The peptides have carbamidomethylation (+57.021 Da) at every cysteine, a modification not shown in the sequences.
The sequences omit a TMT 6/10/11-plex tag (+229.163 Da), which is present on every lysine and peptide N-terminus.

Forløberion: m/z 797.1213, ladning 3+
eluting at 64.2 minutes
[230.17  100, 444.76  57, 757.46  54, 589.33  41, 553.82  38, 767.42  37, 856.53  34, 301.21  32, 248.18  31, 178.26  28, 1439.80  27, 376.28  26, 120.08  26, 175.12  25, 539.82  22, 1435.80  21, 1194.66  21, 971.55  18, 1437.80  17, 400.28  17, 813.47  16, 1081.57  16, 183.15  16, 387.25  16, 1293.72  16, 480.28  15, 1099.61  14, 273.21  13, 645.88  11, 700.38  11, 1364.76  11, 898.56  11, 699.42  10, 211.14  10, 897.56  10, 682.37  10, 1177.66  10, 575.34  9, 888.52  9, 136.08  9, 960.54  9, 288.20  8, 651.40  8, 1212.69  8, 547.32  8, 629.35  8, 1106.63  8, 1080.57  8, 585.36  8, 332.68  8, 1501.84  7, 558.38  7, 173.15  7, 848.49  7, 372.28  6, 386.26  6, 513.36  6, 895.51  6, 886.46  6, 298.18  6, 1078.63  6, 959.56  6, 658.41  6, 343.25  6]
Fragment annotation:
| m/z | ion |
|---|---|
| 175.12 | y1+ |
| 547.32 | y5+ |
| 757.46 | y7+ |
| 856.53 | y8+ |
| 971.55 | y9+ |
| 1099.61 | y10+ |
| 1212.69 | y11+ |
| 1501.84 | y14+ |
| 301.21 | b1+ |
| 387.25 | b3++ |
| 888.52 | b4+ |
| 444.76 | b4++ |
| 959.56 | b5+ |
| 480.28 | b5++ |
| 1106.63 | b6+ |
| 553.82 | b6++ |
| 1177.66 | b7+ |
| 589.33 | b7++ |
| 645.88 | b8++ |
| 767.42 | b10++ |
| 273.21 | a1+ |
| 1078.63 | a6+ |
| 183.15 | PL-CO internal |
| 211.14 | PL internal |
| 298.18 | PLS internal |
| 120.08 | imm. F |
| 230.17 | whole tag |
Proposed peptides:
* AKDDAFALQDVPLSSVVR (prob. 0.99)
Modifications: only the fixed ones; Chemical formula: C101[13C]8H179N25[15N]2O32; Precursor error: +0.1 ppm; Matched intensity: 58%; Bond coverage: 12 of 17; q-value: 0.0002; Neutral mass: 2388.342 Da

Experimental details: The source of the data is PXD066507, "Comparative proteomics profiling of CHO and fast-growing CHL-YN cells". Species of origin: Cricetulus griseus. The sample: tmt channels: CHO-K1-IgG cells, CHL-YN-IgG cells, lung tissue (triplicates); fraction: 12. The peptides result from digestion with trypsin. Instrument: Orbitrap Fusion Lumos (fragmentation by HCD).